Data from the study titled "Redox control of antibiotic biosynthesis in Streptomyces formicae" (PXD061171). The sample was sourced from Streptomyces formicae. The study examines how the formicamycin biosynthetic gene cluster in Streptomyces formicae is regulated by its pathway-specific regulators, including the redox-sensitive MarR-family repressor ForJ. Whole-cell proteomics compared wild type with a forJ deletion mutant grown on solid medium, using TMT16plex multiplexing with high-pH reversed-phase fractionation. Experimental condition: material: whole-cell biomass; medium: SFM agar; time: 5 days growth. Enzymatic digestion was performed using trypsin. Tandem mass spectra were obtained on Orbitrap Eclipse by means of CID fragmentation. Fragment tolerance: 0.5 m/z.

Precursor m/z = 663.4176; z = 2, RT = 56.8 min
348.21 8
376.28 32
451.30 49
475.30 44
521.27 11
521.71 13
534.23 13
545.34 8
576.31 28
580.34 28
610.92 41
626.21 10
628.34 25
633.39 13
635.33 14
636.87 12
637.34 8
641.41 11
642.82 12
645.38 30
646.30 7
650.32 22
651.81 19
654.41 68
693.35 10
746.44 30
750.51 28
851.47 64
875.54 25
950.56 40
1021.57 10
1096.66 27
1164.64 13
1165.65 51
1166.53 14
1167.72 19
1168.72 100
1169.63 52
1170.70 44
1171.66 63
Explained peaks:
348.21 a1
376.28 b1
451.30 y1
475.30 b2
576.31 b3
580.34 y2
633.39 b4
654.41 p-H2O(2+)
693.35 y3
746.44 b5
750.51 y4
851.47 y5
875.54 b6
950.56 y6
Possible peptides:
- [+304.2071]-AVTGIEK[+304.2071] - 99%
Formula: C47[13C]14H106N10[15N]4O17
Calculated monoisotopic mass: 1324.8211 Da
Mass error: -0.4 ppm
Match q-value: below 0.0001
Source protein: UvrABC system protein B (uvrB, A0A291Q5Z6)
Taxon: Streptomyces formicae
Stretches of unproven order: none